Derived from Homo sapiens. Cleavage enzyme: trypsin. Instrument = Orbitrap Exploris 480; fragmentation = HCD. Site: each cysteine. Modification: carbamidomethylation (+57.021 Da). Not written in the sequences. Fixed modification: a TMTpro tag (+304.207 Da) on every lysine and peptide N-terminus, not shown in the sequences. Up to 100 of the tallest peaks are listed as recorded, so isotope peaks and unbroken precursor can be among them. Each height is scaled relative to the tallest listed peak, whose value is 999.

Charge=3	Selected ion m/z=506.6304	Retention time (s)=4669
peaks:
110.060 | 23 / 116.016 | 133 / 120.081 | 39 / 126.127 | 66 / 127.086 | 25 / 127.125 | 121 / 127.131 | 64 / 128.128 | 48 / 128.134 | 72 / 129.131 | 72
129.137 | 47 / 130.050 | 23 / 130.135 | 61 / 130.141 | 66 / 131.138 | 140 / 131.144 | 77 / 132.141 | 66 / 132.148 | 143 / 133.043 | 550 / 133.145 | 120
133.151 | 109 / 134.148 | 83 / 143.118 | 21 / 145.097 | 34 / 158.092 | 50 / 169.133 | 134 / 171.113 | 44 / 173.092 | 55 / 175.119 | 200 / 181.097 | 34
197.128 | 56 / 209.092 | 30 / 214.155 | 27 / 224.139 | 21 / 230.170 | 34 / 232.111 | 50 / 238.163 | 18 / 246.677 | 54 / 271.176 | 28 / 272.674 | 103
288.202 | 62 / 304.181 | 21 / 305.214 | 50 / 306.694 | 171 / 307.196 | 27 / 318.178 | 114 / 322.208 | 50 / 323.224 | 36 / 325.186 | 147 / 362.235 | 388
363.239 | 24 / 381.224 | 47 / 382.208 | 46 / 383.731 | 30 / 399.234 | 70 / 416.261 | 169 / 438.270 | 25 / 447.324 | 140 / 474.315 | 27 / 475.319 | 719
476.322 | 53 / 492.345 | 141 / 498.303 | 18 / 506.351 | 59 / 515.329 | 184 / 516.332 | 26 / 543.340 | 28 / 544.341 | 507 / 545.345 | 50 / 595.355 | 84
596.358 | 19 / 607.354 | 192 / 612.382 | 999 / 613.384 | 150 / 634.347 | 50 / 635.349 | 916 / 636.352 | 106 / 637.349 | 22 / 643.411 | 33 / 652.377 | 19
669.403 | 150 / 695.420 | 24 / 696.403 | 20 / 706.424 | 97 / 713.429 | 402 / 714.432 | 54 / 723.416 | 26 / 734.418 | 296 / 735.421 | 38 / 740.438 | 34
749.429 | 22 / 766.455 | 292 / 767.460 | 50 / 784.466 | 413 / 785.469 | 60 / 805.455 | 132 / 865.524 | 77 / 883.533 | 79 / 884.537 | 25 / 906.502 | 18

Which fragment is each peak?
175.119 is y1, 288.202 is y2, 416.261 is y3, 515.329 is y4, 612.382 is y5, 306.694 is y5++, 713.429 is y6, 784.466 is y7, 883.533 is y8, 362.235 is b1, 475.319 is b2, 635.349 is b3, 734.418 is b4, 805.455 is b5, 906.502 is b6, 158.092 is y1-NH3, 271.176 is y2-NH3, 399.234 is y3-NH3, 498.303 is y4-NH3, 595.355 is y5-NH3, 695.420 is y6-H2O, 696.403 is y6-NH3, 766.455 is y7-H2O, 383.731 is y7-H2O++, 865.524 is y8-H2O, 447.324 is a2, 607.354 is a3, 706.424 is a4, 143.118 is int(VA-CO), 145.097 is int(AT-CO), 169.133 is int(PV-CO), 171.113 is int(VA), 173.092 is int(AT), 197.128 is int(PV), 325.186 is int(PVQ), 438.270 is int(PVQL), 133.043 is imm(C(cam)), 305.214 is tag ion, 126.127 is tag reporter, 127.125 is tag reporter, 127.131 is tag reporter, 128.128 is tag reporter, 128.134 is tag reporter, 129.131 is tag reporter, 129.137 is tag reporter, 130.135 is tag reporter, 130.141 is tag reporter, 131.138 is tag reporter, 131.144 is tag reporter, 132.141 is tag reporter, 132.148 is tag reporter, 133.145 is tag reporter, 133.151 is tag reporter, 134.148 is tag reporter, 307.196 is y5++ isotope, 363.239 is b1 isotope, 476.322 is b2 isotope, 516.332 is y4 isotope, 596.358 is y5-NH3 isotope, 613.384 is y5 isotope, 636.352 is b3 isotope, 714.432 is y6 isotope, 735.421 is b4 isotope, 767.460 is y7-H2O isotope, 785.469 is y7 isotope, 884.537 is y8 isotope

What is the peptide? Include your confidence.
GLCVATPVQLR - firm

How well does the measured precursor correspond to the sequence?
Expected m/z 506.6313; deviation -1.7 ppm.

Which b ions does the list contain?
b1, b2, b3, b4, b5 and b6.